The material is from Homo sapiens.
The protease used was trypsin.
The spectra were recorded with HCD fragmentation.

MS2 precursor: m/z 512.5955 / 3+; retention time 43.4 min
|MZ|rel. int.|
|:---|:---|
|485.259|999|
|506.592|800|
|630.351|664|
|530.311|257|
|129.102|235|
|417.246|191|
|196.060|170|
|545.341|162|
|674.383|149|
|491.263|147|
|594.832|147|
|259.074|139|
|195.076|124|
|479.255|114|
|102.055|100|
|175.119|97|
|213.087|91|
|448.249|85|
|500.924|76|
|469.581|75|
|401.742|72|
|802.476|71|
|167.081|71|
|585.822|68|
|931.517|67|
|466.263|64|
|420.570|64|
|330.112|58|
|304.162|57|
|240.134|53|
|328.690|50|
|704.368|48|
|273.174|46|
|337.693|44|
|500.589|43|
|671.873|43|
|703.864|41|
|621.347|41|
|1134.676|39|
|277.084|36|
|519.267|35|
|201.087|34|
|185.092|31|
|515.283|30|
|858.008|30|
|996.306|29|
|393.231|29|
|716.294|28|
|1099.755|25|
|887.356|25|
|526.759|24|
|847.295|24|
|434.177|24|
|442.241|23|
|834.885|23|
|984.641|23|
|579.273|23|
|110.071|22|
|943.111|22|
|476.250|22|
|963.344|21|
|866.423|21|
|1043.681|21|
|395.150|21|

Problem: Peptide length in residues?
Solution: It has 12 residues.

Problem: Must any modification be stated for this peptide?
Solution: Yes; oxidation on M2.

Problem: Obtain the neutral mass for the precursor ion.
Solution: 1534.765 Da, where the mass equals 3 times (m/z − 1.00728).

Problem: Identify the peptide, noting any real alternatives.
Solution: EM[Oxidation]AEKEKEKIER
Confidence: very strong

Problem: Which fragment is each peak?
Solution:
102.06 a1
175.12 y1
201.09 internal AE
213.09 b2-CH4SO
259.07 b2-H2O
273.17 y4 2+
277.08 b2
304.16 y2
328.69 y5-H2O 2+
330.11 b3-H2O
337.69 y5 2+
393.23 y6-NH3 2+
401.74 y6 2+
417.25 y3
420.57 y10 3+
466.26 y7 2+
469.58 y11 3+
491.26 precursor-CH4SO 3+
506.59 precursor-H2O 3+
515.28 internal EKEK
530.31 y8 2+
545.34 y4
585.82 y9-H2O 2+
594.83 y9 2+
621.35 y10-H2O 2+
630.35 y10 2+
671.87 y11-CH4SO 2+
674.38 y5
703.86 y11 2+
704.37 y11 2+ 13C
716.29 b6-H2O
802.48 y6
931.52 y7